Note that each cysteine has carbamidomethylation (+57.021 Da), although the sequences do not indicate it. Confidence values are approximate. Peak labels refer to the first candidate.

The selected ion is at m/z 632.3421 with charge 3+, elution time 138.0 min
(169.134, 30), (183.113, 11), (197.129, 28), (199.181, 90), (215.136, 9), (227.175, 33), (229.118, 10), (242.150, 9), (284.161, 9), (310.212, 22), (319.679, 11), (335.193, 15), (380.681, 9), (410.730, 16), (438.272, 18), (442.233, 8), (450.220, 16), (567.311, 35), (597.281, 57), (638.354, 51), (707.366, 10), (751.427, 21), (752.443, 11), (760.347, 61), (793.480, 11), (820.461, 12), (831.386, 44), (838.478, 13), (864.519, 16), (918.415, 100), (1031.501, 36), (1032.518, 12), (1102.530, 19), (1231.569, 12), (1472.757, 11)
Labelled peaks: 169.134 -> PV-CO internal; 197.129 -> PV internal; 199.181 -> a_2; 227.175 -> b_2; 242.150 -> LQ internal; 310.212 -> LPV internal; 335.193 -> y_3; 380.681 -> y_6^2; 438.272 -> PVLQ internal; 450.220 -> y_4; 567.311 -> PVLQE internal; 597.281 -> y_5; 760.347 -> y_6; 793.480 -> b_7; 831.386 -> y_7; 864.519 -> b_8; 918.415 -> y_8; 1031.501 -> y_9; 1102.530 -> y_10; 1231.569 -> y_11
Best match: LLPVLQEALSAYFDSTK (0.99)
Formula: C88H139N19O27
Calculated monoisotopic mass: 1894.0088 Da
Precursor error: -2.3 ppm
Explained intensity: 76%
Residues the ladder does not order: P3-Q6, S15-K17

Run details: In terms of species, the sample is from Cricetulus griseus. Experimental condition: strain: CHO-K1 (monoclonal antibody producing); material: cells; medium: SFM-II; treatment: 37 °C (no shift). The peptides come from proteins digested with trypsin. The measurements used Orbitrap Eclipse as the mass spectrometer and HCD for fragmentation.